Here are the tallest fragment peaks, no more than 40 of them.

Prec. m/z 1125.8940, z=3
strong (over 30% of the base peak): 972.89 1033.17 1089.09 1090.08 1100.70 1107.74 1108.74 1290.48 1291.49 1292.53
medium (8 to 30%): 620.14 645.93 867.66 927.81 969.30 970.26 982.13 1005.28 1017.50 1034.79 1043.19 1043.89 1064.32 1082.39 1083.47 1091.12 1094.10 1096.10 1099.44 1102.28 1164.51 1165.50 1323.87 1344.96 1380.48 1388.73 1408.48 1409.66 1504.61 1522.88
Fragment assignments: 1290.48 = y12 | 645.93 = y12++ | 1504.61 = y14 | 867.66 = y17++ | 1344.96 = y27++ | 969.30 = b10 | 1082.39 = b11 | 1043.89 = b22++ | 1064.32 = b11-H2O | 970.26 = b10 M+1
First choice: IEATDASPALLETSSGVSAADVPSSELAVESLMK [60%]
Measured neutral mass: 3374.660 Da

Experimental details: The protease used was trypsin. Peptides were fragmented with CID. Low-resolution MS/MS; allow 0.5 m/z on fragment masses.